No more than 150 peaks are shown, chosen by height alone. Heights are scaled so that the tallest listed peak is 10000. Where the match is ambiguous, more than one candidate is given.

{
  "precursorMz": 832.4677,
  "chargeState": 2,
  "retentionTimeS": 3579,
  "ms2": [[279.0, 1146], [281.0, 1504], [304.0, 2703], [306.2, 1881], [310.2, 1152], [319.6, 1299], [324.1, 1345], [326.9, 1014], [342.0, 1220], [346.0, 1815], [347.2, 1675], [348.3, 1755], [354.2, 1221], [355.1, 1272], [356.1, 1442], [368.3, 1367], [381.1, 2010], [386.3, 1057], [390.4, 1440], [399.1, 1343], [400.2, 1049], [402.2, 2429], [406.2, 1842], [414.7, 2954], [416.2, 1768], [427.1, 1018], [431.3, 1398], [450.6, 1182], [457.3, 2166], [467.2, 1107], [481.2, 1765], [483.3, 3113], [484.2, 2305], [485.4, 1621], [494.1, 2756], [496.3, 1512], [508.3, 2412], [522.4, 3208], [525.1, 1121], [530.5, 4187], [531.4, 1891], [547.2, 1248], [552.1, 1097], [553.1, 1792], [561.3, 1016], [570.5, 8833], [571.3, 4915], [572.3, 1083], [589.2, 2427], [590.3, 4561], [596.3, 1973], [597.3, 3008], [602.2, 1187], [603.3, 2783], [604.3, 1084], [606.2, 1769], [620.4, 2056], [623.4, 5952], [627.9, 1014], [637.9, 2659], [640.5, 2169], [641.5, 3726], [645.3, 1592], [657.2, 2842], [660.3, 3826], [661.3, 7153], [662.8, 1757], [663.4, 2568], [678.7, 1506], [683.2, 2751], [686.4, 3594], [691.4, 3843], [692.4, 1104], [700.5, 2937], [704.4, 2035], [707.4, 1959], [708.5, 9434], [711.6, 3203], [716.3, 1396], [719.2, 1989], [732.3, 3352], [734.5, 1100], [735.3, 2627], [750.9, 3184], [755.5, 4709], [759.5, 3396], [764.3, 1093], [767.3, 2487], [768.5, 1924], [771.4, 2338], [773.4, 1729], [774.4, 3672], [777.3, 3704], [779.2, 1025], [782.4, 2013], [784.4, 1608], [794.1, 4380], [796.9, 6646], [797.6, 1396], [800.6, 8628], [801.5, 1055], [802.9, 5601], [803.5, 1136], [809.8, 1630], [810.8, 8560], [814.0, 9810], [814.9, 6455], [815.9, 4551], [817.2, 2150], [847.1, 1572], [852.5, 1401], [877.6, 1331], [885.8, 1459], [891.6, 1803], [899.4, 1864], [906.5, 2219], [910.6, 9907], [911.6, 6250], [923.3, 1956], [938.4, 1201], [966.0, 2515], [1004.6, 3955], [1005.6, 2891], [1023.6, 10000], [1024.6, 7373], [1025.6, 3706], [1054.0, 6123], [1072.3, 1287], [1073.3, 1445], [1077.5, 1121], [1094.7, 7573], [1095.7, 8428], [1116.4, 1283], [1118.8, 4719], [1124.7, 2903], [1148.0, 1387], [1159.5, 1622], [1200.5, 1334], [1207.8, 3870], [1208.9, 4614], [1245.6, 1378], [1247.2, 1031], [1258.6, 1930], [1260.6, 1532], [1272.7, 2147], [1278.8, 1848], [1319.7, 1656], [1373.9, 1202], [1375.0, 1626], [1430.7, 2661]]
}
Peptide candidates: {"TFHALALHIIQQGSK": 0.99}
Molecular formula: C76H122N22O20 | Theoretical neutral mass: 1662.9206 Da | Precursor mass error: +0.2 ppm | Measured neutral mass: 1662.921 Da
Explained peaks:
368.3 → b3-H2O
386.3 → b3
457.3 → b4
547.2 → y5
570.5 → b5
623.4 → b6-H2O or b11²⁺
641.5 → b6
660.3 → y6
708.5 → y13²⁺
773.4 → y7
891.6 → b8
910.6 → y8
911.6 → y8 isotope
1004.6 → b9
1005.6 → b9 isotope
1023.6 → y9
1024.6 → y9 isotope
1094.7 → y10
1207.8 → y11
1278.8 → y12
1373.9 → b12
1430.7 → b13

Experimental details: Enzyme: trypsin. For these spectra the fragmentation method was CID. MS2 resolution: low (0.5 m/z tolerance).